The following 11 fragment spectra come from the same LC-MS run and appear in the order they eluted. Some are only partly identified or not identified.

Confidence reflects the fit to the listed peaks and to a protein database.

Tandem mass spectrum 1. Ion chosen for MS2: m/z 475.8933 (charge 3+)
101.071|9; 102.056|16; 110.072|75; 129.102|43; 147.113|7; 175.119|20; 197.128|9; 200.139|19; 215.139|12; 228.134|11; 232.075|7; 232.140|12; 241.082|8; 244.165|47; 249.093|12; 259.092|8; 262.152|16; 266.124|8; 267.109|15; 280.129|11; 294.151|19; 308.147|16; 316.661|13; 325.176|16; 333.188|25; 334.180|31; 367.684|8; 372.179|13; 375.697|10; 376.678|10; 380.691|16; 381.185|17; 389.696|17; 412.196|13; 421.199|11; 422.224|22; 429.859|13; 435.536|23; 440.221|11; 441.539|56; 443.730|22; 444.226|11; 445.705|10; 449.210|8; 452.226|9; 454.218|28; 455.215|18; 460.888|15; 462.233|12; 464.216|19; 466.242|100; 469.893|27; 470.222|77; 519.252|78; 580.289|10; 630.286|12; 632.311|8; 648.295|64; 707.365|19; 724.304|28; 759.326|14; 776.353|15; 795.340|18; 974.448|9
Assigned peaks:
519.252  y5+
470.222  p-NH3+++
110.072  H immonium
648.295  y6+
454.218  b7++
469.893  p-H2O+++
333.188  y3+
175.119  y1+
389.696  b6++
381.185  b6-NH3++
380.691  b6-H2O++
102.056  E immonium
267.109  b2+
776.353  y7+
759.326  y7-NH3+
316.661  b5-H2O++
462.233  y4+
232.140  y2+
630.286  y6-H2O+
580.289  y10++
445.705  b7-NH3++
452.226  b3+
101.071  Q immonium
974.448  y9+
632.311  b5-H2O+
Matches:
#1 HEK(cam)PTQEGETGR | 90%

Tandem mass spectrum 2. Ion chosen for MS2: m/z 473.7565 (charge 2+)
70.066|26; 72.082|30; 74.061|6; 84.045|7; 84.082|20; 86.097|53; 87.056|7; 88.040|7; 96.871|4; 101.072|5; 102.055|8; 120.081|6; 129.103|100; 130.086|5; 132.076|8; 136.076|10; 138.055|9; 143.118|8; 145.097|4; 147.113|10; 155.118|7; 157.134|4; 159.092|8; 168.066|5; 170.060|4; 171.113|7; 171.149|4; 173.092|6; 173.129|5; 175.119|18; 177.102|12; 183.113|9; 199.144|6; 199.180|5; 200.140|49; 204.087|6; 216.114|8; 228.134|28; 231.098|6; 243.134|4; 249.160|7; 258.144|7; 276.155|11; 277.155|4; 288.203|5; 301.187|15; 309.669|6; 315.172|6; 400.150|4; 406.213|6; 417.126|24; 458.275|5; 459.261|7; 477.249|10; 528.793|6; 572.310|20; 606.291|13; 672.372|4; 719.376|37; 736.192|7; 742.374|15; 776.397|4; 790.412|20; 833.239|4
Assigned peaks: none
Matches: no confident match

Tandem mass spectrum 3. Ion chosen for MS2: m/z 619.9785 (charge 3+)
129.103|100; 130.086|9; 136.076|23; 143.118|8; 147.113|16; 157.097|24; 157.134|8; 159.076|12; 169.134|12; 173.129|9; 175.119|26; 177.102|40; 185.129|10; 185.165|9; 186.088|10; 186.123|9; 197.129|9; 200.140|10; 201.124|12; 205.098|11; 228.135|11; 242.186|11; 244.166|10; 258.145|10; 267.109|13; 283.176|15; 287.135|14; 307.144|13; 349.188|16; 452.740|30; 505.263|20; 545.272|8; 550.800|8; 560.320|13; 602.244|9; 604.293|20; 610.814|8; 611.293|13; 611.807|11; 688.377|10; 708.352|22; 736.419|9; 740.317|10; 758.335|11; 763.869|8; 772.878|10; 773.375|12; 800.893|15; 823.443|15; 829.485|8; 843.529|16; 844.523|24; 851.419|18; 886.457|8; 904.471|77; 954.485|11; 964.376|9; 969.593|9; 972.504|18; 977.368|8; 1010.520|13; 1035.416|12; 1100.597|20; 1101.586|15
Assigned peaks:
129.103  a2+
904.471  y7+
452.740  y7++
157.097  b2+
708.352  y12++
604.293  y4-H2O+
1100.597  y9+
851.419  y15++
147.113  y1+
283.176  internal PGK
800.893  y14++
287.135  internal TGQ
307.144  y2+
758.335  b8+
258.145  b3+
740.317  b8-H2O+
130.086  y1-NH3+
550.800  y9++
763.869  y13-NH3++
Matches:
#1 GVTGQADEPVPGKW(ox)IC(cam)K | 20%
#2 GVTGQADEPVP(ox)GKWIC(cam)K | 20%
Positional isomers that this scan does not fully resolve.

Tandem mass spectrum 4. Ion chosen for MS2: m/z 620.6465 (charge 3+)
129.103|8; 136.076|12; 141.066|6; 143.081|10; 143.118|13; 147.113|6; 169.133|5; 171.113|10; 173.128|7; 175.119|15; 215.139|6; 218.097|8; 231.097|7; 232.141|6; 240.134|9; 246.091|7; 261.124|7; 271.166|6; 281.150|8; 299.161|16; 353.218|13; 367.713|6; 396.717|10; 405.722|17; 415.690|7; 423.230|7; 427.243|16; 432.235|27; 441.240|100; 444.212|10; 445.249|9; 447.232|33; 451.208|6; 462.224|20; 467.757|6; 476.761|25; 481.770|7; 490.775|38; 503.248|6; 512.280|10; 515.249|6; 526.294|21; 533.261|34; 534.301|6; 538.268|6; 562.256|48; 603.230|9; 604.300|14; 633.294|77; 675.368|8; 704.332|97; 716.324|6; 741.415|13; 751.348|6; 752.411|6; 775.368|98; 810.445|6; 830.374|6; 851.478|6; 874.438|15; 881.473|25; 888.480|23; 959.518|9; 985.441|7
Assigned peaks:
888.480  y9+
959.518  y10+
675.368  y6+
129.103  y1-H2O+
218.097  a2+
246.091  b2+
716.324  b6+
830.374  b7+
147.113  y1+
Matches:
#1 (carb)-MAIDEINAAGGVEVDGKK | 35%

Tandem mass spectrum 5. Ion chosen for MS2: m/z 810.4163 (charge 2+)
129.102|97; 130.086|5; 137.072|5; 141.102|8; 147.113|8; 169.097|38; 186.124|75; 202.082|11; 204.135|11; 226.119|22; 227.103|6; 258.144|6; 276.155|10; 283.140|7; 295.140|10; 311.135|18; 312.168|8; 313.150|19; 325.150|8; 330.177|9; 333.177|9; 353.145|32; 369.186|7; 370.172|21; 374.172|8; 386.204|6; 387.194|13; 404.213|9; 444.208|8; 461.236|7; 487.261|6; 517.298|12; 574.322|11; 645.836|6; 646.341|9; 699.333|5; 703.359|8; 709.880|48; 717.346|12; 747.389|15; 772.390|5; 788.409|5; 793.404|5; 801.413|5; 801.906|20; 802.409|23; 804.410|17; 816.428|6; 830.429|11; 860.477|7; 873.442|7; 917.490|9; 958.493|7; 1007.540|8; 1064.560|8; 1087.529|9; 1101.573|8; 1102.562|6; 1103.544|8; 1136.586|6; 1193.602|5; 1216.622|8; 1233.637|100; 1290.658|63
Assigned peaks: none
Matches: none found

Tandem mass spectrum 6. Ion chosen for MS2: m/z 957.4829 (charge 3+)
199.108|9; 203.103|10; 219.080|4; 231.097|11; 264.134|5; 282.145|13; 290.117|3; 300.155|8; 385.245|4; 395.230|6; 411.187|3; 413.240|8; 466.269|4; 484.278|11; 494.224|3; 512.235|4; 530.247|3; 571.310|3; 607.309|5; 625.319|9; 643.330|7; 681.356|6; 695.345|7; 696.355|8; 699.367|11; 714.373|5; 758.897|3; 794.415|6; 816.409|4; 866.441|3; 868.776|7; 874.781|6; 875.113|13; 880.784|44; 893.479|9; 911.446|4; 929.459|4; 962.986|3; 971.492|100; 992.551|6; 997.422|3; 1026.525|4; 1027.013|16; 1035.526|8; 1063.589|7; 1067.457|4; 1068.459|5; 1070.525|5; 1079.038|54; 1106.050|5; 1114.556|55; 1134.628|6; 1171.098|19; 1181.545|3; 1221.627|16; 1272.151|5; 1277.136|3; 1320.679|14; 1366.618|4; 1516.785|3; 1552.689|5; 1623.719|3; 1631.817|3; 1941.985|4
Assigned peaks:
971.492  y17++
1114.556  y20++
1079.038  y19++
880.784  y24+++
1171.098  y21++
1027.013  y18-NH3++
1221.627  y22++
1320.679  y24++
484.278  internal PTTLA
699.367  y12-H2O++
231.097  b2+
203.103  a2+
625.319  b6-H2O+
893.479  y7+
199.108  internal PT
413.240  internal PTTL
300.155  a3+
1035.526  y18++
696.355  b7-H2O+
643.330  b6+
1063.589  y9+
695.345  y5+
794.415  y6+
1134.628  y10+
992.551  y8+
1272.151  y23++
1070.525  y19-NH3++
714.373  b7+
1106.050  y20-NH3++
816.409  y14++
911.446  b9-H2O+
512.235  b5-H2O+
929.459  b9+
1941.985  y17+
758.897  y13++
1516.785  y13+
530.247  b5+
1631.817  y14+
571.310  internal PTTLAS
962.986  y17-NH3++
411.187  b4-H2O+
Matches:
#1 TEPTTLASQPNVDTSH(cam)AAVVVQQTYR | 70%

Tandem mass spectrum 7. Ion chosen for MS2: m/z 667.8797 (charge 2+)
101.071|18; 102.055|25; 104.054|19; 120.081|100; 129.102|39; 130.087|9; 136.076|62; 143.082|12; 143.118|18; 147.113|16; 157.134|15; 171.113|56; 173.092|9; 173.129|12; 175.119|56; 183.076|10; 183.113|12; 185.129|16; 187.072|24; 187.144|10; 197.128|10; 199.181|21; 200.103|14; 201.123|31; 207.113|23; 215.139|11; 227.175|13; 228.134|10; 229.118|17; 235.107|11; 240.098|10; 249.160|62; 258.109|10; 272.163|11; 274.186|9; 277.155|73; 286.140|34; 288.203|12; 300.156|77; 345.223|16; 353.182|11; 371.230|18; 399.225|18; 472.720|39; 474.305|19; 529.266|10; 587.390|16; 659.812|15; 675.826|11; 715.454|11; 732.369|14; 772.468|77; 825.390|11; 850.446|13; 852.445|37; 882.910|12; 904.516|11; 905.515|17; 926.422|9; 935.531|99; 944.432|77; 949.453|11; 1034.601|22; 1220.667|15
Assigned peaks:
935.531  y8+
300.156  b3+
772.468  y7+
136.076  Y immonium
175.119  y1+
171.113  b2+
286.140  internal GEV
102.055  E immonium
1034.601  y9+
474.305  y4+
143.118  a2+
101.071  Q immonium
371.230  a4+
399.225  b4+
587.390  y5+
1220.667  y11+
272.163  a3+
715.454  y6+
274.186  y2+
Matches:
#1 IGEVYGQLTVVR at M+1 | 99%

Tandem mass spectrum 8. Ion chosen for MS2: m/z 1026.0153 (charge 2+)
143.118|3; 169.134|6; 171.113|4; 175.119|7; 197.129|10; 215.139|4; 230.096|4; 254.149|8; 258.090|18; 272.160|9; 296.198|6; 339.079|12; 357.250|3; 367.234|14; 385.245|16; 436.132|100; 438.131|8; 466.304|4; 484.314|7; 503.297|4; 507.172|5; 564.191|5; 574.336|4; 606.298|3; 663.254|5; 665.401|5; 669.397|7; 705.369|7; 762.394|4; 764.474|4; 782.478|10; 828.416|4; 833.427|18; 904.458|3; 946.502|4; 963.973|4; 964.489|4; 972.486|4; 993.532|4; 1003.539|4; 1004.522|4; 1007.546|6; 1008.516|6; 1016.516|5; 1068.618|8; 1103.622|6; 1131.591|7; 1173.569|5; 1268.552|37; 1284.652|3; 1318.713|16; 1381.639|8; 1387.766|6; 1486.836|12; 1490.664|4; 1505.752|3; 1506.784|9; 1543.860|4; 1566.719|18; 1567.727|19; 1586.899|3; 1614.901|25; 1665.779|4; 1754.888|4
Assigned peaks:
436.132  y3+
1268.552  y12+
1614.901  b17+
1567.727  y15+ iso1
258.090  internal PC(cam)
1566.719  y15+
385.245  b4+
367.234  b4-H2O+
1486.836  b15+
339.079  y2+
782.478  b8+
197.129  internal TL-H2O
272.160  b3+
254.149  b3-H2O+
1381.639  y13+
484.314  b5+
669.397  b7+
1387.766  b14+
564.191  y5+
663.254  y6+
507.172  y4+
1016.516  p-H2O++
764.474  b8-H2O+
466.304  b5-H2O+
230.096  internal PC(cam)-CO
215.139  internal TL
171.113  b2+
1543.860  b16+
1665.779  y16+
143.118  a2+
606.298  internal PGQHSV
357.250  a4+
1586.899  a17+
Matches:
#1 AVTLVGQLPGQHSVVGAPC(cam)C(cam) at M+1 | 99%

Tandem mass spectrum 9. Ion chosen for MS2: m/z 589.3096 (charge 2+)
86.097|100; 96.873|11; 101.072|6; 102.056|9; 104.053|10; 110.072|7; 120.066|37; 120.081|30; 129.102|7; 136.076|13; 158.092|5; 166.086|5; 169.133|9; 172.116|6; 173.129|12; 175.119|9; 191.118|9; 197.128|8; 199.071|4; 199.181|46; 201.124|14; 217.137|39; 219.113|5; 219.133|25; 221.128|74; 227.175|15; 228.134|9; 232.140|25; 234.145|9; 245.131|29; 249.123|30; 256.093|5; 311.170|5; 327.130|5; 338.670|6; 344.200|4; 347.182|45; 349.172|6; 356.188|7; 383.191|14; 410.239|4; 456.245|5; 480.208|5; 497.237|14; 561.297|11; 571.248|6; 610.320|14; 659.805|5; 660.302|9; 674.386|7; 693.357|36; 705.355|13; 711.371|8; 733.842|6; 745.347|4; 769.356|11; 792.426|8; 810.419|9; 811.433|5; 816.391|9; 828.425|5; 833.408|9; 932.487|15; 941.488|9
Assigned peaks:
86.097  L/I immonium
217.137  a2+
245.131  b2+
932.487  y8+
705.355  y6+
104.053  M immonium
816.391  y7-NH3+
234.145  y2+
833.408  y7+
129.102  y1-H2O+
101.072  Q immonium
349.172  y3+
344.200  b3+
Matches:
#1 MLVQGWLDSK at M+1 | 70%

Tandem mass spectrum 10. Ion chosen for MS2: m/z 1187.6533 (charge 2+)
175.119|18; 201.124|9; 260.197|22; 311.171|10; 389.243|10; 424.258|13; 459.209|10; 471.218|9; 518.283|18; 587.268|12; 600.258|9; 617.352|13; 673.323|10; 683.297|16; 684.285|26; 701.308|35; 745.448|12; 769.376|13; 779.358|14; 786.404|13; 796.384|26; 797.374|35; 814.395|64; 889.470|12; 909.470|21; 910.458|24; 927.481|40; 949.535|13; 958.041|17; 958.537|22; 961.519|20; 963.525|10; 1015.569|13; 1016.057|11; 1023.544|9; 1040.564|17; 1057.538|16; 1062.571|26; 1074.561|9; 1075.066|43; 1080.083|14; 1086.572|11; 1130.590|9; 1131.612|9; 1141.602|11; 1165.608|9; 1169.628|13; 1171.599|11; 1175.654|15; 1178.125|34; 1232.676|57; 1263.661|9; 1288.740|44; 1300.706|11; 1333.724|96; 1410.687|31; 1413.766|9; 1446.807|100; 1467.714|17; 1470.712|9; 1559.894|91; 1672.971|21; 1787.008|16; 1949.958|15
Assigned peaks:
1446.807  y13+
1333.724  y12+
1559.894  y14+
814.395  b7+
1232.676  y11+
927.481  b8+
797.374  b7-NH3+
701.308  b6+
1062.571  y9+
684.285  b6-NH3+
796.384  b7-H2O+
910.458  b8-NH3+
260.197  y2+
958.537  y17++ iso1
909.470  b8-H2O+
1672.971  y15+
961.519  y8+
518.283  y4+
958.041  y17++
1040.564  b9+
683.297  b6-H2O+
1787.008  y16+
1175.654  y10+
1080.083  y19++
786.404  a7+
949.535  y17-NH3++
617.352  y5+
745.448  y6+
587.268  b5+
1141.602  b10+
459.209  b4+
389.243  y3+
1023.544  b9-NH3+
471.218  internal DQNI
Matches:
#1 LTEDQNIIITGLTSEKVEELK at M+1 | 90%

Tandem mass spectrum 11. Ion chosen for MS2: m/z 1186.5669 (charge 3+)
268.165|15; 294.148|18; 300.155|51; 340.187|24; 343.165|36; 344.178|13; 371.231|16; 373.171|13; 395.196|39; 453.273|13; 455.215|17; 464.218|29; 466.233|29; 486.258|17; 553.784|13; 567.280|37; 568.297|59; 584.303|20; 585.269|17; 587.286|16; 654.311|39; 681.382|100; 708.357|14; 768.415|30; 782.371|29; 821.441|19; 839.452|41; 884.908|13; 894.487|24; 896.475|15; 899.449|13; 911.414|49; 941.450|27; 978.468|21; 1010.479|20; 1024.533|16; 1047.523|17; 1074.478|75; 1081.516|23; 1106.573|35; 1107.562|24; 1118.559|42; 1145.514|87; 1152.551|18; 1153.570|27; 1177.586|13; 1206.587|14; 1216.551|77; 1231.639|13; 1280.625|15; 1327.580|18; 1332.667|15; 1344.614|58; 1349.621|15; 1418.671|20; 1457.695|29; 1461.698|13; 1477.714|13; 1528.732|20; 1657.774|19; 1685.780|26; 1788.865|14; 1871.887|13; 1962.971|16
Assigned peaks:
681.382  b6+
1145.514  y10+
1216.551  y11+
1074.478  y9+
568.297  b5+
1344.614  y12+
911.414  y8+
839.452  b8+
395.196  y3+
654.311  y6+
567.280  y5+
768.415  b7+
1457.695  y13+
782.371  y7+
466.233  y4+
1153.570  b11+
1685.780  b16+
340.187  internal PEL
1081.516  y10-CH4SO+
1528.732  y14+
1010.479  y9-CH4SO+
1657.774  y15+
821.441  b8-H2O+
294.148  y2+
1152.551  y11-CH4SO+
1327.580  y12-NH3+
455.215  b4+
1024.533  b10+
896.475  b9+
453.273  internal PELL
373.171  internal EAAT
Matches:
#1 LDPELLSAGQETC(cam)EAATLEALQAAYEQSTATM(ox)K at M+1 | 99%

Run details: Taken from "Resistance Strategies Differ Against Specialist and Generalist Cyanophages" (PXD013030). The sample: organism: Synechococcus; treatment: cyanophage infection. The enzyme used for digestion was trypsin. Data were collected with HCD fragmentation on Q Exactive.